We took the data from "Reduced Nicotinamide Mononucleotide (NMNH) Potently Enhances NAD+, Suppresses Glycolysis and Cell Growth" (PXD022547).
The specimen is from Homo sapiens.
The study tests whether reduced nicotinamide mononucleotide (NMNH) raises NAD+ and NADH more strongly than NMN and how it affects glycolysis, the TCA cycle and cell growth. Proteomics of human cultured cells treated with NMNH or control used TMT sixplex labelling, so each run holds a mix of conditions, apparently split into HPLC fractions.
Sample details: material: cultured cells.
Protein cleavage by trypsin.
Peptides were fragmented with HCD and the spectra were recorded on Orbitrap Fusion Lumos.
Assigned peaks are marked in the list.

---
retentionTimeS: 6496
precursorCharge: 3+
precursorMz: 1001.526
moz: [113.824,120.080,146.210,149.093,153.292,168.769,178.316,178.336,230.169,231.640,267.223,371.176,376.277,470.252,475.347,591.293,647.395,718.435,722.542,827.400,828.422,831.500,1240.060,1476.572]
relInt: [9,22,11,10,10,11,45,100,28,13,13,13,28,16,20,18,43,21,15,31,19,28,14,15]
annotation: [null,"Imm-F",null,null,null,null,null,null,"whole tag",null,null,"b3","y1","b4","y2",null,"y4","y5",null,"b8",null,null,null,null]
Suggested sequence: C[+57.0215]PLVGSNVPWAFMQGEIATILAGDVK[+229.1629]
Probability: 0.90
Runners-up: none close
Mods: carbamidomethylation on C1 and a TMT 6/10/11-plex tag on K26 | Monoisotopic mass: 3001.5608 Da | Matched intensity: 40% | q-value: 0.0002 | Precursor neutral mass: 3001.556 Da